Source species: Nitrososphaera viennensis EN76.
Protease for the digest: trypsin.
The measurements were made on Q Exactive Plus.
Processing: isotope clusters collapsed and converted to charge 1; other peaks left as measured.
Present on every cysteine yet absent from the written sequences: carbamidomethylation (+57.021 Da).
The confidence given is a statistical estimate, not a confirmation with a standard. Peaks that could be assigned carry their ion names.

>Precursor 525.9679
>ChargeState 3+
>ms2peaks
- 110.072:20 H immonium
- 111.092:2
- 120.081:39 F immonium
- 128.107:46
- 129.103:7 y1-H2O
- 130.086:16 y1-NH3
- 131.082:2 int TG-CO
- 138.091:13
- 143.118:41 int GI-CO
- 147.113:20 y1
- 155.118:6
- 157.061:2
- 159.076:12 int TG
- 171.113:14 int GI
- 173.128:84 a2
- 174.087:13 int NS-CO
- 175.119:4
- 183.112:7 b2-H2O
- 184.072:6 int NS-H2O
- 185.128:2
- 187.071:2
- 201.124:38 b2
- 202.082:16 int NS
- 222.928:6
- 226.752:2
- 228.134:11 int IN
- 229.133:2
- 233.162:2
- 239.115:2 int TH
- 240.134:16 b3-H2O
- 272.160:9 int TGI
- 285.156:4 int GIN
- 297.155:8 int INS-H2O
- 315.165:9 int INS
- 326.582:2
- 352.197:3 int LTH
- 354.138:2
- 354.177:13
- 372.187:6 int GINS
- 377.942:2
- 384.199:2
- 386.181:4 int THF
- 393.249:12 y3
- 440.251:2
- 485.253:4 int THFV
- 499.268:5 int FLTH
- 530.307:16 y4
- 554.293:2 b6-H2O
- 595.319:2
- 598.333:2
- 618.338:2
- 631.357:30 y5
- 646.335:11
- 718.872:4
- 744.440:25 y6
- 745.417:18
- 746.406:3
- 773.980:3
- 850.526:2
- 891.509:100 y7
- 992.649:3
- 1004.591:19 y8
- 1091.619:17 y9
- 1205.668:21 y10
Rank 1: VTGINSIFLTHFVK
Confidence: 0.99
PTMs: none
Monoisotopic mass: 1574.8821 Da
Bond coverage: 10 of 13
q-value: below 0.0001
Protein match: Glutamate-1-semialdehyde 2,1-aminomutase (hemL1, A0A060HG29)
Protein positions: 366-379
Observed mass: 1574.882 Da
Order not fixed by the main ion series: V1-T2, G3-I4, F12-V13